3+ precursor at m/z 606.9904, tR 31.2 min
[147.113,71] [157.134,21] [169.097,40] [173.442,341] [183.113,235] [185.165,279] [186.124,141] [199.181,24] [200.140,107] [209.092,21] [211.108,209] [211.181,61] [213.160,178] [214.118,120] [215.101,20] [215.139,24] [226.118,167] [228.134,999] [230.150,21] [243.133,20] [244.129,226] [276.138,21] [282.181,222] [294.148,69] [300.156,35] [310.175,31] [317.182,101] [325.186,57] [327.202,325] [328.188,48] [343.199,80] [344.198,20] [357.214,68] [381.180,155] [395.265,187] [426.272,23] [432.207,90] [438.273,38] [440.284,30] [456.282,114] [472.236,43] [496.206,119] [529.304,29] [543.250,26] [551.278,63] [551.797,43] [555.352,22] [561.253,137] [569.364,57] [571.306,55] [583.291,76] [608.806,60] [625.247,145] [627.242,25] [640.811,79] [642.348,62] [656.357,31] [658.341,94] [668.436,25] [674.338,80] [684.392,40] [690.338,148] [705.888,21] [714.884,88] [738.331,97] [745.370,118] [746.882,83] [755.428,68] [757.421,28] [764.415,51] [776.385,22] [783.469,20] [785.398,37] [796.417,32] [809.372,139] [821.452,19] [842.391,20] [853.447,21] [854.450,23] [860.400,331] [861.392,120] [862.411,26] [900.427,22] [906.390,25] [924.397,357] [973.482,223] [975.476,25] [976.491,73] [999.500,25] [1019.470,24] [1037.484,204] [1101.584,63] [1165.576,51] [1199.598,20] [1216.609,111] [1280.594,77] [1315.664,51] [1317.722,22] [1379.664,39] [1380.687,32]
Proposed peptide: LNVIVDKIDALEDSM[Oxidation]K 99%
Modifications: oxidation on M15 | Formula: C78H135N19O28S | Monoisotopic mass: 1817.9445 Da | Precursor mass error: +2.7 ppm | Explained intensity: 62% | Bonds covered: 15 of 15 | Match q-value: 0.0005 | Taxon: Clostridioides difficile
Fragment ions: y1+ at 147.113, a2+ at 200.140, b2-NH3+ at 211.108, b2+ at 228.134, y2-CH4SO+ at 230.150, y2-H2O+ at 276.138, y2+ at 294.148, internal IDA at 300.156, b3-NH3+ at 310.175, y3-CH4SO+ at 317.182, b3+ at 327.202, internal IVD at 328.188, internal VDK at 343.199, internal DKI at 357.214, y3+ at 381.180, internal NVIV at 426.272, y4-CH4SO+ at 432.207, b4+ at 440.284, internal IVDK at 456.282, internal DKID at 472.236, y4+ at 496.206, y5-CH4SO+ at 561.253, y10++ at 583.291, y11-CH4SO++ at 608.806, y5+ at 625.247, y11++ at 640.811, y12-CH4SO++ at 658.341, y6-CH4SO+ at 674.338, y12++ at 690.338, y13-CH4SO++ at 714.884, y6+ at 738.331, y7-CH4SO+ at 745.370, y13++ at 746.882, y14-CH4SO++ at 764.415, y14++ at 796.417, y7+ at 809.372, y15++ at 853.447, y8-CH4SO+ at 860.400, y8-H2O+ at 906.390, y8+ at 924.397, y9-CH4SO+ at 973.482, y9-H2O+ at 1019.470, y9+ at 1037.484, y10-CH4SO+ at 1101.584, y10+ at 1165.576, y11-CH4SO+ at 1216.609, y11+ at 1280.594, y12-CH4SO+ at 1315.664, y12+ at 1379.664

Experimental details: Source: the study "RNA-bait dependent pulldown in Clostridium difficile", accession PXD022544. Derived from Clostridioides difficile 630. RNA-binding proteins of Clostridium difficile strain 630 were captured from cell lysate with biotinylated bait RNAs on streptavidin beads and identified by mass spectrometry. Sample conditions: strain: 630; material: cell lysate; extract: RNA-bait pull-down eluate (streptavidin beads). Digestion of the proteins employed trypsin. Fragment spectra were generated by HCD and measured on Orbitrap Fusion.